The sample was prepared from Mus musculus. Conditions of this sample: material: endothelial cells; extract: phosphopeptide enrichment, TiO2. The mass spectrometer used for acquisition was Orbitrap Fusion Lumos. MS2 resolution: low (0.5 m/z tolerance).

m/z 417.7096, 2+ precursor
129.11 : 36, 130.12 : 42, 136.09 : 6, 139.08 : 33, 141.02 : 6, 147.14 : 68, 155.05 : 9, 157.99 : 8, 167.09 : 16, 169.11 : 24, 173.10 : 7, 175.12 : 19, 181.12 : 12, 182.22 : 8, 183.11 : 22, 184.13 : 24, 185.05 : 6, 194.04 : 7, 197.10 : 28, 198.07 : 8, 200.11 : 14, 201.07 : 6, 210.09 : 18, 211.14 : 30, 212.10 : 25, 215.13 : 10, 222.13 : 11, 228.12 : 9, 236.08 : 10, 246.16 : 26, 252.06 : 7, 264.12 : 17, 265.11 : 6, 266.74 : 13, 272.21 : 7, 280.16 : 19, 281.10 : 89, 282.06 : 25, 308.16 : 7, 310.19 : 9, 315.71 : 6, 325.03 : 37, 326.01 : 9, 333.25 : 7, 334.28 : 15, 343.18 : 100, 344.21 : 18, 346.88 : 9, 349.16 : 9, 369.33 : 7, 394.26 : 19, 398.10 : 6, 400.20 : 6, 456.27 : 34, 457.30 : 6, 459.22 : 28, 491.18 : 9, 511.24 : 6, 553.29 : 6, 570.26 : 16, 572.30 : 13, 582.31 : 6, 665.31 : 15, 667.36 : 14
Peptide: S[+79.9663]PNLPVK
P(correct): 0.99
PTMs: phosphorylation on S1
Molecular formula: C34H60N9O13P
Theoretical neutral mass: 833.4048 Da
Mass error: -0.2 ppm
From protein: Terminal uridylyltransferase 4 (Tut4, B2RX14)
Measured neutral mass: 833.405 Da
Assigned peaks: 129.11: y(1)-18; 147.14: y(1); 167.09: b(2)-98; 228.12: y(2)-18; 246.16: y(2); 281.10: b(3)-98; 334.28: y(6)^2; 343.18: y(3); 394.26: b(4)-98; 456.27: y(4); 457.30: y(4) isotope; 491.18: b(5)-98; 553.29: y(5)-17; 570.26: y(5); 667.36: y(6)